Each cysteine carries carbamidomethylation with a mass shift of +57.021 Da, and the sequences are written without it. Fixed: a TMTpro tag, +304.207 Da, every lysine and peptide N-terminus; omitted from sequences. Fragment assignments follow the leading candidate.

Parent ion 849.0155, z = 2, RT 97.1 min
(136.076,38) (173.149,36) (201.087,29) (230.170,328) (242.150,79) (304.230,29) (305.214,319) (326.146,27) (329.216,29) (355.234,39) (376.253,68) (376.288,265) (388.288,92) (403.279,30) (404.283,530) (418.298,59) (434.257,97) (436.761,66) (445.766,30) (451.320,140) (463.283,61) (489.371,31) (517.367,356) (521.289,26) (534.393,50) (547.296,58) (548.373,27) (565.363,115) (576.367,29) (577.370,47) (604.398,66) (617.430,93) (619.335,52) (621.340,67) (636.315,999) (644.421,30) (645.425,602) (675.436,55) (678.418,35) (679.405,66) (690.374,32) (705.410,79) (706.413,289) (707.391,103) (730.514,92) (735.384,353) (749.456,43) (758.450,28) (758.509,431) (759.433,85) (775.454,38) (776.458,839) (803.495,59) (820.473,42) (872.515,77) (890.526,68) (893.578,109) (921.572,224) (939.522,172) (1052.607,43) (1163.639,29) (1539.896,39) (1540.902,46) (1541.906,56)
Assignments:
451.320  y1
565.363  y2
679.405  y3
776.458  y4
939.522  y5
1052.607  y6
404.283  b1
517.367  b2
645.425  b3
758.509  b4
921.572  b5
758.450  y4-H2O
759.433  y4-NH3
1163.639  y7-NH3
376.288  a1
489.371  a2
617.430  a3
730.514  a4
893.578  a5
242.150  int LQ
326.146  int PNN
355.234  int LQL
136.076  imm Y
305.214  intact tag
Ranking:
* VLQLYPNNK | 99%
Elemental formula: C66[13C]14H131N15[15N]4O20
Cleavages seen: 8 of 8
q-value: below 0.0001
Species: Homo sapiens
Observed mass: 1696.016 Da

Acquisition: The biological material was derived from Homo sapiens. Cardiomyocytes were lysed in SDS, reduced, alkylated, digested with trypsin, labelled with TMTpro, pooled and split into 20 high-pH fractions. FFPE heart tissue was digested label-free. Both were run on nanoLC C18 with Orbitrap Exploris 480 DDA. Cleavage enzyme: trypsin. Note that the data were acquired on Orbitrap Exploris 480 with HCD fragmentation.